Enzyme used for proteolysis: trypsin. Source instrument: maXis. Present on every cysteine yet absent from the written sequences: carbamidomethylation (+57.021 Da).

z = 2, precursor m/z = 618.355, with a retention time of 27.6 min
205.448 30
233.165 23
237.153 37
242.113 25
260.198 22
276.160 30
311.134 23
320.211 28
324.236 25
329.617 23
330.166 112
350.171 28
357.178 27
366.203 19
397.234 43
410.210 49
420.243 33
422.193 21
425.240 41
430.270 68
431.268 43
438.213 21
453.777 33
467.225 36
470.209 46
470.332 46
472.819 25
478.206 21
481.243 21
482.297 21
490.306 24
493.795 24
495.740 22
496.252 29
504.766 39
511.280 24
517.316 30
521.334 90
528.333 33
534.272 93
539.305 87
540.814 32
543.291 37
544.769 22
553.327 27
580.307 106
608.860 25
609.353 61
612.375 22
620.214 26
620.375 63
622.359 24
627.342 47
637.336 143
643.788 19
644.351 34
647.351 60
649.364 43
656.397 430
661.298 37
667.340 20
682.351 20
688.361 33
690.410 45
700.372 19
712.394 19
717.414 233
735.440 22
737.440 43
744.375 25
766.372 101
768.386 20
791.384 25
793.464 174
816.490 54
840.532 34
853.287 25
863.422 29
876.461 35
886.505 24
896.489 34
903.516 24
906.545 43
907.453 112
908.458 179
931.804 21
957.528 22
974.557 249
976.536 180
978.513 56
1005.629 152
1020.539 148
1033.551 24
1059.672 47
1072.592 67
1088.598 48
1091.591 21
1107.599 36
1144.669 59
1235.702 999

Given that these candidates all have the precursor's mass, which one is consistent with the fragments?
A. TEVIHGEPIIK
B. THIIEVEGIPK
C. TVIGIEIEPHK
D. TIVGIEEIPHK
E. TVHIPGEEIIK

A
Counting the matched b and y ions gives 13 for A, 0 for B, 0 for C, 1 for D and 2 for E.

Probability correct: 99%
Peak assignments: 260.198 (y2); 330.166 (b3); 397.234 (y7++); 425.240 (b4-H2O); 453.777 (y8++); 470.332 (y4); 580.307 (b5); 609.353 (precursor-H2O++); 637.336 (b6); 656.397 (y6); 766.372 (b7); 793.464 (y7); 863.422 (b8); 906.545 (y8); 1005.629 (y9); 1235.702 (precursor)